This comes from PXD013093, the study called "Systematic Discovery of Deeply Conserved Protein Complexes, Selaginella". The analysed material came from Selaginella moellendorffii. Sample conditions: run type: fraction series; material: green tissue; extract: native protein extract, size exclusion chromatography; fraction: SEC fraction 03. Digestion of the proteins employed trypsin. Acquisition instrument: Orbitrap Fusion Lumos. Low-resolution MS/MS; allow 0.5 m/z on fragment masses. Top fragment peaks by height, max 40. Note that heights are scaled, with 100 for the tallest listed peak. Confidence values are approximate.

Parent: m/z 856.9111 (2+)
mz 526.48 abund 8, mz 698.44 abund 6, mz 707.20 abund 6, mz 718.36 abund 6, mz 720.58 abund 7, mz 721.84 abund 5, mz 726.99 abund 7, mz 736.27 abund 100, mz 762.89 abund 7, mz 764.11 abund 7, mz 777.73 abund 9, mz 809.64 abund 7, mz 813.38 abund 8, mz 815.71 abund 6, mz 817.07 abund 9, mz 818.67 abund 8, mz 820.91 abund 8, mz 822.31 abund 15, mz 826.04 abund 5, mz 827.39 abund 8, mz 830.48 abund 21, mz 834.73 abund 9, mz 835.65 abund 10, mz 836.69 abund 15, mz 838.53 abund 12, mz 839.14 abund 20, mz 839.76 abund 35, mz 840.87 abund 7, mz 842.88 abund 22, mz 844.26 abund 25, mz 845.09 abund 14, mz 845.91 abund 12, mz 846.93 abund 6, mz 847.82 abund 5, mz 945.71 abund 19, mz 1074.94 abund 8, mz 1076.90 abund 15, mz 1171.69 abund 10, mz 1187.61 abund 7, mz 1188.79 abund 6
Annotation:
  945.71 y8
  1187.61 y10
  736.27 y13²⁺
  526.48 b5
  1188.79 y10+i
Peptide call: ELPDANQTPDDLWAK (90%)
Modified residues: none
Chemical formula: C75H113N19O27
Theoretical neutral mass: 1711.8053 Da
Precursor mass error: +1.4 ppm
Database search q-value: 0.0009
Measured neutral mass: 1711.808 Da
Residues the ladder does not order: E1-L2, P3-A5, N6-Q7, T8-K15